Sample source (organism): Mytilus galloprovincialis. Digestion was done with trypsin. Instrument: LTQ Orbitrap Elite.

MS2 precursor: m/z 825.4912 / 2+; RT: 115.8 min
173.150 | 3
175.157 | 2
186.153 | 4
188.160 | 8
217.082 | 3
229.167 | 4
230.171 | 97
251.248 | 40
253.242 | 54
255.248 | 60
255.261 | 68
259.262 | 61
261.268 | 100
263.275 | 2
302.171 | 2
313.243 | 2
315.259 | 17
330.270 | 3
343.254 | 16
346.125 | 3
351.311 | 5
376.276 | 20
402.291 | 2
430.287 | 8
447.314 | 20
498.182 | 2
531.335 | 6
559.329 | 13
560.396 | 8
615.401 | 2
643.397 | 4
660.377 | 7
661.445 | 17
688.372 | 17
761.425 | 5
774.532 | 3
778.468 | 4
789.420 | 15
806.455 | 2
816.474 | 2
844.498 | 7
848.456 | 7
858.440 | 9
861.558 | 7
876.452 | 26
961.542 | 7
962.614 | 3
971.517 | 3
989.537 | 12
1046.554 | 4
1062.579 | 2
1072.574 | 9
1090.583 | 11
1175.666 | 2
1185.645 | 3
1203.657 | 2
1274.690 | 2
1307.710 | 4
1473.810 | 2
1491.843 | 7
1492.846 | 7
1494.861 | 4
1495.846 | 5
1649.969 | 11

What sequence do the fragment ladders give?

The precursor has m/z 825.4912 and charge 2+, which gives a neutral mass of 1648.968 Da.

In the y series, reading runs from the C-terminus and begins at water plus a proton (19.018):
y1 376.276: +357.258 = K(+229.16)
y2 447.314: +71.038 = A
y3 560.396: +113.082 = L/I
y4 661.445: +101.049 = T
y5 774.532: +113.087 = L/I
y6 861.558: +87.026 = S
y7 962.614: +101.056 = T
Step from the last y ion to MH+: 687.36 = an open gap

b series (read from the N-terminus; start 1.007, a proton):
b1 343.254: +342.247 = L/I with the terminal +229.16
b2 430.287: +87.033 = S
b3 559.329: +129.042 = E
b4 688.372: +129.043 = E
b5 789.420: +101.048 = T
b6 876.452: +87.032 = S
b7 989.537: +113.085 = L/I
b8 1090.583: +101.046 = T
b9 1203.657: +113.074 = L/I
What remains between the final b ion and the whole peptide (MH+, less water)? 428.31 = a gap (could be A + K(+229.16), in either order)

The peptide in the match is [TMT6plex]-LSEETSITIAK[TMT6plex], at 1648.965 Da by calculation. The mass differences alone cannot distinguish L from I.

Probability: 99%
Assigned peaks: 230.17 -> whole tag; 876.45 -> b6; 447.31 -> y2; 376.28 -> y1; 315.26 -> a1; 688.37 -> b4; 661.45 -> y4; 343.25 -> b1; 789.42 -> b5; 559.33 -> b3; 989.54 -> b7; 1649.97 -> precursor; 1090.58 -> b8; 858.44 -> b6-H2O; 1072.57 -> b8-H2O; 430.29 -> b2; 560.40 -> y3; 848.46 -> a6; 961.54 -> a7; 660.38 -> a4; 861.56 -> y6; 531.34 -> a3; 761.43 -> a5; 971.52 -> b7-H2O; 346.13 -> internal SEE; 774.53 -> y5; 962.61 -> y7; 402.29 -> a2; 302.17 -> internal TSI; 1175.67 -> a9; 1203.66 -> b9